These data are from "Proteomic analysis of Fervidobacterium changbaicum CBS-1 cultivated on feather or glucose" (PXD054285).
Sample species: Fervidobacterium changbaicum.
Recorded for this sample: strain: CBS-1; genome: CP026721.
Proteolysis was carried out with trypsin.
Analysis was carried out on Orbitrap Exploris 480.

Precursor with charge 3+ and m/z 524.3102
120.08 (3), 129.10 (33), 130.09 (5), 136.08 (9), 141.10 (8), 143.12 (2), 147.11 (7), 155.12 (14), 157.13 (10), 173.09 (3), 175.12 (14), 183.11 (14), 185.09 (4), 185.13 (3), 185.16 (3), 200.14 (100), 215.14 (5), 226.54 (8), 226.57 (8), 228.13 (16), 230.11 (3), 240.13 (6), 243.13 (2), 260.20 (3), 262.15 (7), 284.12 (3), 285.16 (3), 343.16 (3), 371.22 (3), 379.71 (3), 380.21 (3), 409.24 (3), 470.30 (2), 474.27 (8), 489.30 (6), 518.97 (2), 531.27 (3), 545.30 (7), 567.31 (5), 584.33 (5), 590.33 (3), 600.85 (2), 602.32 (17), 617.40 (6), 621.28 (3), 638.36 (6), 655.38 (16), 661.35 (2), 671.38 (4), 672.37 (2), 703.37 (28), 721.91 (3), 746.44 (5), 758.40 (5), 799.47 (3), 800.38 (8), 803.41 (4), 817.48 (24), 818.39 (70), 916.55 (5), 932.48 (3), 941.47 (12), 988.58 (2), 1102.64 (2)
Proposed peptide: KELVNAVAEKTQLK (0.99)
Formula: C69H123N19O22
Calculated monoisotopic mass: 1569.9090 Da
Mass error: -0.2 ppm
Explained intensity: 25%
Organism: Fervidobacterium changbaicum
Observed mass: 1569.909 Da
Order not shown by the fragments: E2-L3, N5-A6, T11-Q12
Assignments: 129.10 = y1-H2O, 130.09 = y1-NH3, 147.11 = y1, 240.13 = b2-H2O, 260.20 = y2, 371.22 = b3, 409.24 = y7++, 470.30 = b4, 489.30 = y4, 567.31 = b5-NH3, 600.85 = y11++, 617.40 = y5, 638.36 = b6-NH3, 655.38 = b6, 721.91 = y13++, 746.44 = y6, 799.47 = y7-H2O, 817.48 = y7, 916.55 = y8
Likely co-fragmented peptide: NIDTGAGLER (2+), giving 175.12 = y1, 228.13 = b2, 343.16 = b3, 474.27 = y4, 545.30 = y5, 602.32 = y6, 703.37 = y7, 818.39 = y8